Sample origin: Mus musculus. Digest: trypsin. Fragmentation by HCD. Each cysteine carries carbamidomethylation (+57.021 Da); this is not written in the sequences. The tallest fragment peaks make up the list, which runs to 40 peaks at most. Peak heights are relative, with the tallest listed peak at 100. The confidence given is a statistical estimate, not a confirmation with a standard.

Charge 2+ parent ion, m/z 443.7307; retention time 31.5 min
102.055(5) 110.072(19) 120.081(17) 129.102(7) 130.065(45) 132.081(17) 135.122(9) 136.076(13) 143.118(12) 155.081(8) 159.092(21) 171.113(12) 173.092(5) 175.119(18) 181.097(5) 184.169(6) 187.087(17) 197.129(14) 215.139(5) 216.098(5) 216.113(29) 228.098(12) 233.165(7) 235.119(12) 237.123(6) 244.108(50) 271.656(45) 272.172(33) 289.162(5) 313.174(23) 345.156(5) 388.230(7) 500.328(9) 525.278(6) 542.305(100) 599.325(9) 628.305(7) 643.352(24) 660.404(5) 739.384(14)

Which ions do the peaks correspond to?
542.31 (y5), 244.11 (b2), 271.66 (y5(2+)), 216.11 (a2), 643.35 (y6), 313.17 (y6-H2O(2+)), 159.09 (W immonium), 175.12 (y1), 155.08 (internal PG), 388.23 (y3), 525.28 (y5-NH3), 289.16 (y2), 345.16 (b3)

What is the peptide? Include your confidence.
1. GWTPGVNR, 0.98

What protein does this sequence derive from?
Myeloperoxidase (Mpo, P11247), residues 186 to 193.